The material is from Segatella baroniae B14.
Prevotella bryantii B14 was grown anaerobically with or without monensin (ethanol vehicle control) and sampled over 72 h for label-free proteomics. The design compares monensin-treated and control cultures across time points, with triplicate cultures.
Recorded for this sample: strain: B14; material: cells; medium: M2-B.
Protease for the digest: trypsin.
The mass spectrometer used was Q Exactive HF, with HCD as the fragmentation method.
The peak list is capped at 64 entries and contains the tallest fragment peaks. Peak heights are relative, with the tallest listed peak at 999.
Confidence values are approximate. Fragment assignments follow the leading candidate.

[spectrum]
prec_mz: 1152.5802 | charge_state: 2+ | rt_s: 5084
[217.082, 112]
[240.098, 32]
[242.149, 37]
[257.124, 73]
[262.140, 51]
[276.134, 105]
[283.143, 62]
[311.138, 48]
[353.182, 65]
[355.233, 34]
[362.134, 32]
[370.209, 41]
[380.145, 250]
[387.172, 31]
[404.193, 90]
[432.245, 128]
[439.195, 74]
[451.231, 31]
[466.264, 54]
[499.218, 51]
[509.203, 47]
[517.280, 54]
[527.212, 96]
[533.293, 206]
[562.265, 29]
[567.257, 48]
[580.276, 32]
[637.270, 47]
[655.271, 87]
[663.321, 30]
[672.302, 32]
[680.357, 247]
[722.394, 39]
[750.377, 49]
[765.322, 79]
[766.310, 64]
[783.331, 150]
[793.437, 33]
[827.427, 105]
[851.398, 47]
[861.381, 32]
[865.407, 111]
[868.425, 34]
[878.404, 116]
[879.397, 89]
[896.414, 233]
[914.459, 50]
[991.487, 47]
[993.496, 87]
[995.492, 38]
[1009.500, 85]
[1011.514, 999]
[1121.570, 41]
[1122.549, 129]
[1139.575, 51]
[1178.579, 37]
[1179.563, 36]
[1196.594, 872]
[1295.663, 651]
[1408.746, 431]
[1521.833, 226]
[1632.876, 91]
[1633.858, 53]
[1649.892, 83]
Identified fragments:
| m/z | ion |
|---|---|
| 217.082 | b2 |
| 242.149 | internal QL |
| 257.124 | internal QQ |
| 262.140 | y2 |
| 276.134 | internal FQ |
| 283.143 | internal YF-28 |
| 311.138 | internal YF |
| 355.233 | internal QLI |
| 362.134 | b3-18 |
| 370.209 | internal QQL |
| 380.145 | b3 |
| 404.193 | internal FQQ |
| 432.245 | y4 |
| 439.195 | internal YFQ |
| 499.218 | a4 |
| 509.203 | b4-18 |
| 517.280 | internal FQQL |
| 527.212 | b4 |
| 533.293 | y5 |
| 567.257 | internal YFQQ |
| 580.276 | internal PSFFT |
| 655.271 | b5 |
| 680.357 | y6 |
| 765.322 | b6-18 |
| 766.310 | b6-17 |
| 783.331 | b6 |
| 827.427 | y7 |
| 868.425 | a7 |
| 878.404 | b7-18 |
| 896.414 | b7 |
| 914.459 | y8 |
| 991.487 | b8-18 |
| 993.496 | y9-18 |
| 1009.500 | b8 |
| 1011.514 | y9 |
| 1121.570 | y10-18 |
| 1122.549 | y10-17 |
| 1139.575 | y10 |
| 1178.579 | y11-18 |
| 1179.563 | y11-17 |
| 1196.594 | y11 |
| 1295.663 | y12 |
| 1408.746 | y13 |
| 1521.833 | y14 |
| 1632.876 | y15-17 |
| 1649.892 | y15 |
Best hit: SEYFQQLIVGQPSFFTGLDK (prob. 0.99)
Modifications: none
Calculated monoisotopic mass: 2303.1474 Da
Matched intensity: 89%
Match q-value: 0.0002
Protein: Endopeptidase PepO (pepO, D8DYM9)
Location: 264-283
Order not shown by the fragments: S1-E2, G17-L18, D19-K20